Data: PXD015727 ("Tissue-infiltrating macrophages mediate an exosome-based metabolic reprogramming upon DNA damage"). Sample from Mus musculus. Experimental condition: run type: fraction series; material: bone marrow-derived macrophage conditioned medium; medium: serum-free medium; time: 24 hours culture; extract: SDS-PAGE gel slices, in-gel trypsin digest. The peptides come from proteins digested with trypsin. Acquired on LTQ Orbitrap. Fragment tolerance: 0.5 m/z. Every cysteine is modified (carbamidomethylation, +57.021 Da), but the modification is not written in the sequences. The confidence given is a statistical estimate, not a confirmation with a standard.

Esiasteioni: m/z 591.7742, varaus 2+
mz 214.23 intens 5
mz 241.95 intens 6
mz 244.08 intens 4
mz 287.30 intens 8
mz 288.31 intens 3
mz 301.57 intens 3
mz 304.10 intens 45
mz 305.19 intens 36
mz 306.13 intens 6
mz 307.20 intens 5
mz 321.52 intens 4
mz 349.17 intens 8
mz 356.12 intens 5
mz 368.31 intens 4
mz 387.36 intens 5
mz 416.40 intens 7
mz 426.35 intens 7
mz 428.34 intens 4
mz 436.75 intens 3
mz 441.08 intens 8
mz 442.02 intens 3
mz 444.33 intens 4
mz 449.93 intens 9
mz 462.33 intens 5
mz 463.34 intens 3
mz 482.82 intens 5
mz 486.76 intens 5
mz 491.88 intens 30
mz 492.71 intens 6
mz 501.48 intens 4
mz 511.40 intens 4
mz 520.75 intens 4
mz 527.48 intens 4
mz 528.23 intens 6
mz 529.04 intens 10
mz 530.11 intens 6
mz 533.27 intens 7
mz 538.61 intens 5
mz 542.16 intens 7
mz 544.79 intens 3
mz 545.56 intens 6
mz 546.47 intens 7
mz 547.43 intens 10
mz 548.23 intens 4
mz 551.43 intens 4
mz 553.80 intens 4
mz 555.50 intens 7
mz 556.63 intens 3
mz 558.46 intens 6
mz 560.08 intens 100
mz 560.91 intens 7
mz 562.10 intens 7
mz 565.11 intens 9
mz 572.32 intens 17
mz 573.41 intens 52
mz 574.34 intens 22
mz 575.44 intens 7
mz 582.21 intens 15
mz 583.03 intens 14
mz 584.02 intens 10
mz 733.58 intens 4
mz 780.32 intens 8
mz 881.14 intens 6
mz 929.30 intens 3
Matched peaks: {"y2-H2O": 304.10, "y3": 449.93, "y8 2+": 491.88, "y4": 565.11, "y6": 780.32}
Putative IDs:
1. AETTSQDKM[+15.9949]R 0.95
PTMs: oxidation on M9
Elemental formula: C45H79N15O20S
Calculated monoisotopic mass: 1181.5347 Da
Error: -0.7 ppm
Explained intensity: 16%
Backbone bonds with an ion: 4 of 9
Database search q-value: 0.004
Protein match: Apoptosis-associated speck-like protein containing a CARD (Pycard, Q9EPB4)
Residues: 149-158
Protein's organism: Mus musculus
Observed mass: 1181.534 Da
Order not fixed by the main ion series: A1-E2, S5-Q6, K8-R10